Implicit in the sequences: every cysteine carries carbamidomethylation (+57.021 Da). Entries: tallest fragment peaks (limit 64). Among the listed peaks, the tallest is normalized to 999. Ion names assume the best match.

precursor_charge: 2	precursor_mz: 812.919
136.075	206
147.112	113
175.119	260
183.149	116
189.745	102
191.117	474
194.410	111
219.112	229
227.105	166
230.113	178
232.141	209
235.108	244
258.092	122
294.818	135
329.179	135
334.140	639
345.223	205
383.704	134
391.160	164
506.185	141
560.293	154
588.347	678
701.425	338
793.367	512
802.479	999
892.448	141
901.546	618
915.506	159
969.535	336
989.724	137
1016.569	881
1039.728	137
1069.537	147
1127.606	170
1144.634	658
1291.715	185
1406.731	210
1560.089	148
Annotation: 175.119: y1 | 232.141: y2 | 345.223: y3 | 588.347: y6 | 701.425: y7 | 802.479: y8 | 901.546: y9 | 1016.569: y10 | 1144.634: y11 | 1406.731: y13 | 219.112: b2 | 334.140: b3 | 1127.606: y11-NH3 | 191.117: a2 | 391.160: internal DFQ | 506.185: internal DFQD
Candidate sequences:
* AFDFQDVTLGSVLGR, 99%
Mods: none
Elemental formula: C73H113N19O23
Theoretical neutral mass: 1623.8257 Da
Share of listed intensity explained: 64%
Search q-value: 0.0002
Source protein: Peroxisomal acyl-coenzyme A oxidase 1 (ACOX1, Q15067)
Protein positions: 609-623
Organism: Homo sapiens
Precursor neutral mass: 1623.823 Da
Cleavage: one end was not made by the enzyme

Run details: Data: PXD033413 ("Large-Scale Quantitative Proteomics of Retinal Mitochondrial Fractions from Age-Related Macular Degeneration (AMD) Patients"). The sample was prepared from Homo sapiens. Sample details: material: retinal pigment epithelium, organelle-enriched fraction; clinical group: early AMD (Minnesota Grading System stage 2). Protein digestion was performed with trypsin. Instrument of acquisition: Orbitrap Fusion Lumos.